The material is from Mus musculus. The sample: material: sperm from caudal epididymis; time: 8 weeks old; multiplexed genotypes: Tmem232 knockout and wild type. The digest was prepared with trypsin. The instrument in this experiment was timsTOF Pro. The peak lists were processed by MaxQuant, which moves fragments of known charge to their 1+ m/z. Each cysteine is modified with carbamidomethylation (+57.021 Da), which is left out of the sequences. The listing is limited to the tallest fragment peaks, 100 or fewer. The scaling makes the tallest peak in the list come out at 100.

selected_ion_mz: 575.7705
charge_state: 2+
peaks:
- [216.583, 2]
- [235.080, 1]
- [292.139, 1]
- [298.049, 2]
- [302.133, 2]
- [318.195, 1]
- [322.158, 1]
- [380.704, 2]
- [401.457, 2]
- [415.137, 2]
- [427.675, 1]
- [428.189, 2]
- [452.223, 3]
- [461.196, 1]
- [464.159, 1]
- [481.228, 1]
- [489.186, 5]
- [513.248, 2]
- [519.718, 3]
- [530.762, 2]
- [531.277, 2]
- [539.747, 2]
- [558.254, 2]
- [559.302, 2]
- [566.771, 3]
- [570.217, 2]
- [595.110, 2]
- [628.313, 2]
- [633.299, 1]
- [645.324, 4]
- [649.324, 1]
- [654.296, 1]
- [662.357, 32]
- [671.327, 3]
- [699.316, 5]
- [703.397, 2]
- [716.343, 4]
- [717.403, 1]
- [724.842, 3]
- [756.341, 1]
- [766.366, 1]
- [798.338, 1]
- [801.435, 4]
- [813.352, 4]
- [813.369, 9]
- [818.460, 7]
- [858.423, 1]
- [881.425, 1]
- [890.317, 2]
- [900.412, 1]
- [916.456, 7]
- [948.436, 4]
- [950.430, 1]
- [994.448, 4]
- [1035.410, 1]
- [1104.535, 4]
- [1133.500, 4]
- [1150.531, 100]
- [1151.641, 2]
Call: GCDRPINYR
Match confidence: very high
Elemental formula: C47H75N17O15S; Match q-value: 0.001; Source protein: Prostaglandin reductase-3 (Ptgr3, Q8BGC4); Protein positions: 217-225; Measured neutral mass: 1149.526 Da; Specificity: one end was not made by the enzyme; Stretches of unproven order: G1-D3, P5-I6, Y8-R9
Fragment matches:
452.223  y3
489.186  b4
566.771  parent-18^2
645.324  y5-17
662.357  y5
671.327  a6
699.316  b6
801.435  y6-17
813.369  b7
818.460  y6
916.456  y7-17
1150.531  parent